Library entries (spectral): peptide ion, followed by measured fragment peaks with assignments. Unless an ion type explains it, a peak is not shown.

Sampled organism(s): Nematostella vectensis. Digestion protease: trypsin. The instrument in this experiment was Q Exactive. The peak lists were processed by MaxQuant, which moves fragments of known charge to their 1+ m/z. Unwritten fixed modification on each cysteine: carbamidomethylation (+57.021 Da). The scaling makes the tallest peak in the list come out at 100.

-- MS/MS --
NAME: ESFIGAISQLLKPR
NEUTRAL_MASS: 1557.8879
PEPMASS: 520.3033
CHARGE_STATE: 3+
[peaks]
120.081 : 65 immonium F
171.113 : 2 internal-IG
175.119 : 5 y1
183.113 : 1 internal-IS-18
189.087 : 5 a2
192.122 : 1 y3-17^2
199.071 : 8 b2-18
201.123 : 5 internal-IS
216.097 : 3 internal-SQ
217.082 : 5 b2
233.165 : 12 internal-FI-28
242.149 : 8 internal-QL
261.160 : 1 internal-FI
272.172 : 17 y2
311.172 : 2 internal-ISQ-18
329.182 : 6 internal-ISQ
346.139 : 10 b3-18
364.153 : 2 b3
369.238 : 4 y6-17^2
400.267 : 14 y3
442.267 : 1 internal-ISQL
513.346 : 18 y4
626.434 : 14 y5
754.495 : 10 y6
841.524 : 62 y7
954.609 : 22 y8
1082.668 : 100 y10
1195.751 : 17 y11
1342.812 : 4 y12
Probability: 99%

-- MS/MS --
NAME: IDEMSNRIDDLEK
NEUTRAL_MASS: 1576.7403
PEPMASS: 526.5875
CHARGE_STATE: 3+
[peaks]
129.102 : 56 y1-18
130.066 : 4 y2-17^2
130.086 : 26 y1-17
147.113 : 44 y1
201.123 : 19 a2
229.118 : 16 b2
258.144 : 12 y2-18
276.155 : 8 y2
389.240 : 12 y3
504.266 : 7 y4
602.292 : 14 y10-17^2
666.319 : 4 y11-18^2
666.808 : 4 y11-17^2
1074.487 : 6 b9
1089.550 : 11 y9
1189.524 : 7 b10
1220.593 : 18 y10
1349.633 : 39 y11
1446.662 : 13 y12-18
1464.661 : 100 y12
Probability: 99%

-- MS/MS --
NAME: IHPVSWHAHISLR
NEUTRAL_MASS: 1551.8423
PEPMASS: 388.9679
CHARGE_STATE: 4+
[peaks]
110.072 : 100 immonium H
158.092 : 2 y1-17
159.092 : 8 immonium W
175.119 : 17 y1
244.662 : 1 y4^2
251.150 : 6 b2
288.202 : 5 y2
375.235 : 51 y3
488.319 : 38 y4
625.375 : 23 y5
Probability: 99%